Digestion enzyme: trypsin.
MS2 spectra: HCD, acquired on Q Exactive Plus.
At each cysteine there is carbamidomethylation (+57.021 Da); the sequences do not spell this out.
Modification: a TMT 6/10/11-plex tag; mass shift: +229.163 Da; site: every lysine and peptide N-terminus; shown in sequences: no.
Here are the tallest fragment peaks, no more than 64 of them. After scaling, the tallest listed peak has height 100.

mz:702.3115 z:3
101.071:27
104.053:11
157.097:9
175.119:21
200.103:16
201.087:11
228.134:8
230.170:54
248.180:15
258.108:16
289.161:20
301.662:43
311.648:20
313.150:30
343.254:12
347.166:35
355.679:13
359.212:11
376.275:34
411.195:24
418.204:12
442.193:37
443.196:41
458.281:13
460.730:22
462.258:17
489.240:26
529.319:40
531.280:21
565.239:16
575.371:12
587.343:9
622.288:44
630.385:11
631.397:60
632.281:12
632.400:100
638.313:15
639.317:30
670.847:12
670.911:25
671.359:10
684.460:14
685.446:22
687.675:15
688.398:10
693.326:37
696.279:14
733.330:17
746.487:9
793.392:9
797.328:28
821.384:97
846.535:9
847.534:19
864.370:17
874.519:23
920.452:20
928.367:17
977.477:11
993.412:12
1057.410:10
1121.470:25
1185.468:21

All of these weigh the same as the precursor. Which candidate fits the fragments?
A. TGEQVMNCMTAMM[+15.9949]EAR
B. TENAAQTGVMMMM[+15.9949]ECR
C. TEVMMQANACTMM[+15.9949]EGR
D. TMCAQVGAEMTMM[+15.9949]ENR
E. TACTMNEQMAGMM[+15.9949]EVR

D, i.e. TMCAQVGAEMTMM[+15.9949]ENR.

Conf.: 0.95
Peak labels: [(821.384, "b5"), (230.170, "intact tag"), (622.288, "b3"), (693.326, "b4"), (797.328, "y6"), (101.071, "Imm-Q"), (1121.470, "y10-CH4SO"), (175.119, "y1"), (1185.468, "y10"), (920.452, "b6"), (289.161, "y2"), (928.367, "y7"), (864.370, "y7-CH4SO"), (733.330, "y6-CH4SO"), (462.258, "b2"), (565.239, "y4"), (258.108, "internal-GAE"), (696.279, "y5"), (418.204, "y3"), (993.412, "y8-CH4SO"), (632.281, "y5-CH4SO"), (977.477, "b7"), (104.053, "Imm-M"), (1057.410, "y8"), (793.392, "a5"), (228.134, "internal-VGA")]